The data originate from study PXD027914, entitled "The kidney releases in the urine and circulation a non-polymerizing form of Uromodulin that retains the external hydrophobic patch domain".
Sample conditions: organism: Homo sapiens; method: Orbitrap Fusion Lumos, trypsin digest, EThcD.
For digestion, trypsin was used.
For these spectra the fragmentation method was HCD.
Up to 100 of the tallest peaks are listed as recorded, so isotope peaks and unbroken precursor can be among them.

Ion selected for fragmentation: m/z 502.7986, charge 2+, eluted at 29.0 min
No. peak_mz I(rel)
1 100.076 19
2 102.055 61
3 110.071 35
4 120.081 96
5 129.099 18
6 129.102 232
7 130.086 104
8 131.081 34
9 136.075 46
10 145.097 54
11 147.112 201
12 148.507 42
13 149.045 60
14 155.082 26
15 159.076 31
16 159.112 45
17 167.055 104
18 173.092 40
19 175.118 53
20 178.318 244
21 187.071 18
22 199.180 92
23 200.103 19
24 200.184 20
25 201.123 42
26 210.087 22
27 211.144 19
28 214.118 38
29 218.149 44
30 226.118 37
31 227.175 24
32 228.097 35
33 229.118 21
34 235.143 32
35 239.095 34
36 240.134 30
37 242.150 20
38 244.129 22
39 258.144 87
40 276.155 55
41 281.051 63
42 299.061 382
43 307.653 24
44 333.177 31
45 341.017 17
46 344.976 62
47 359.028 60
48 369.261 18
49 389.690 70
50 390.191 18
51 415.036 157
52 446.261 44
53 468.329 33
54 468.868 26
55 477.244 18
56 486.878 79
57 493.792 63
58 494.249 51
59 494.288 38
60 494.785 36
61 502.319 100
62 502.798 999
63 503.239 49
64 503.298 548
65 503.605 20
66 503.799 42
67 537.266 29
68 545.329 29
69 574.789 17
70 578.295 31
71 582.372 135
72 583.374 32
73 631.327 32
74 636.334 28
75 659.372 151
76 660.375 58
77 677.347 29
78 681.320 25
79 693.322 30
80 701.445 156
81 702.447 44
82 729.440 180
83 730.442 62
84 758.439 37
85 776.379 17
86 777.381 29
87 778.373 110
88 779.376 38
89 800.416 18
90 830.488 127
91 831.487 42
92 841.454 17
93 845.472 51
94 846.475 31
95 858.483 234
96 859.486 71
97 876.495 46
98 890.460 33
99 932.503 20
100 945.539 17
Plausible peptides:
1. RLVVGGFEK	95%
Mods: none | Chemical formula: C46H77N13O12 | Calculated monoisotopic mass: 1003.5815 Da | Intensity explained: 52% | Cleavages seen: 5 of 8 | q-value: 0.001 | Precursor neutral mass: 1003.583 Da
Assigned peaks:
  102.055 imm. E
  120.081 imm. F
  129.102 y(1)-H2O
  130.086 y(1)-NH3
  147.112 y(1)
  214.118 VGG internal
  258.144 y(2)-H2O
  276.155 y(2)
  369.261 b(3)
  468.329 b(4)
  493.792 precursor-H2O++
  494.288 precursor-NH3++
  494.785 precursor-NH3++ 13C
  502.798 precursor++
  503.298 precursor++ 13C
  503.799 precursor++ 13C2
  537.266 y(5)
  582.372 b(6)
  583.374 b(6) 13C
  636.334 y(6)
  701.445 a(7)
  702.447 a(7) 13C
  729.440 b(7)
  730.442 b(7) 13C
  830.488 a(8)
  831.487 a(8) 13C
  841.454 b(8)-NH3
  858.483 b(8)
  859.486 b(8) 13C